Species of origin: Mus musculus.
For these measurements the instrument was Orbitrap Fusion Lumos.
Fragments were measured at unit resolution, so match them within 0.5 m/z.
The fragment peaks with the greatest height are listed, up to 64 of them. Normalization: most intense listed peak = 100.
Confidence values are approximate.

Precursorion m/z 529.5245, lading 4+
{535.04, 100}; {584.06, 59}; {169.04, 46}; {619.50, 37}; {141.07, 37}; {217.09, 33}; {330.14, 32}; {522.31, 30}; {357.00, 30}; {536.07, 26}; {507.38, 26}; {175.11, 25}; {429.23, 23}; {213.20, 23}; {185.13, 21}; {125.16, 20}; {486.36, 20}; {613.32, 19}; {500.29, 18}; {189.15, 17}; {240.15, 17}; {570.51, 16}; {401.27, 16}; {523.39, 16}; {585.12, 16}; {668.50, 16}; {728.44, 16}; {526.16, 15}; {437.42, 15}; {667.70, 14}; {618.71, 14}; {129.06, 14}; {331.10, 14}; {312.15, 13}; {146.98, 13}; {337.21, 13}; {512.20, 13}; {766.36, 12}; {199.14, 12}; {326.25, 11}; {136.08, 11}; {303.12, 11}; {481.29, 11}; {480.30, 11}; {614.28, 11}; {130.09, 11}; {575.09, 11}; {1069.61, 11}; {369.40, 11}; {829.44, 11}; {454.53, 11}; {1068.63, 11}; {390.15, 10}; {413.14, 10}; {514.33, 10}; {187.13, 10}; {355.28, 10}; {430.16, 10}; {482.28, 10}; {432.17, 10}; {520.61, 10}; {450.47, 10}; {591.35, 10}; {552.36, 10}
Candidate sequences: {"SELVLAPAPAPAATHS(+79.97)PLHR": "95%"}
Mods: phosphorylation on S16
Precursor mass error: +0.7 ppm
Share of listed intensity explained: 43%
Backbone bonds with an ion: 11 of 19
Protein: Sphingosine kinase 2 (Sphk2, Q9JIA7)
Position in protein: 364-383
Taxon: Mus musculus
Neutral mass: 2114.069 Da
Peak assignments: y10-H3PO4^2+ or y9^2+ = 535.04 | y10^2+ = 584.06 | y11^2+ = 619.50 | b2 = 217.09 | b3 = 330.14 | y4 = 522.31 | y1 = 175.11 | b4 = 429.23 | y3^2+ = 213.20 | b6 = 613.32 | a2 = 189.15 | y11-H3PO4^2+ = 570.51 | a4 = 401.27 | y6-H3PO4 = 728.44 | y2 = 312.15 | y9 = 1069.61 | y7-H3PO4 = 829.44 | a5 = 514.33 | y5-H3PO4 = 591.35